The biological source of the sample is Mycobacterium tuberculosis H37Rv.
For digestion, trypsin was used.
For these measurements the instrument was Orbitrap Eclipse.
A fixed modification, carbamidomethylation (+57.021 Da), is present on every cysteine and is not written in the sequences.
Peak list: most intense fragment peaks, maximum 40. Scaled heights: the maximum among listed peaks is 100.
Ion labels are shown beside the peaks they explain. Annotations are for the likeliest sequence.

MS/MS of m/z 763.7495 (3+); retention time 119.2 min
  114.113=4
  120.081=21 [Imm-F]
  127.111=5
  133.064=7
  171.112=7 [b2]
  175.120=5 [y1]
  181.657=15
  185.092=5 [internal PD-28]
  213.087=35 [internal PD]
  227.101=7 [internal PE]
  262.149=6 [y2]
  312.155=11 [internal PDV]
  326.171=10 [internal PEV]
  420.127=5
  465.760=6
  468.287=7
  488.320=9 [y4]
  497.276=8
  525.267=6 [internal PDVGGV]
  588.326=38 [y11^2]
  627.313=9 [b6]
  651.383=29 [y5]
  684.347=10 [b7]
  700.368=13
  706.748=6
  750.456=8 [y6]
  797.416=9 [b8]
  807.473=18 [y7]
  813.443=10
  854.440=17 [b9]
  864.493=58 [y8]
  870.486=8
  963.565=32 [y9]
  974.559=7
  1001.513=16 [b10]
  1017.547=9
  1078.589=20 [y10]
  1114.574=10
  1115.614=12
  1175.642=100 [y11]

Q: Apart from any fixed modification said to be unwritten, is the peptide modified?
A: Modifications to report: none.

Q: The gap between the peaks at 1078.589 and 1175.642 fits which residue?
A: The residue matching the gap of 97.053 is proline (P), residue mass 97.053.

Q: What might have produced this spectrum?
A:
* VAMPEVGIGFIPDVGGVYLLSR, probability 99%

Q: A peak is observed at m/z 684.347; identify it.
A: Peak at m/z 684.347, assigned b7: the first 7 residues (VAMPEVG), charge 1+.

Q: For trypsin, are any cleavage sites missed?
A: The peptide contains none.

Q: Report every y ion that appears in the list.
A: y1, y2, y4, y5, y6, y7, y8, y9, y10 and y11.

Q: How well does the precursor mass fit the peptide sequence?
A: The m/z should be 763.7486 in theory, so the error is +1.2 ppm.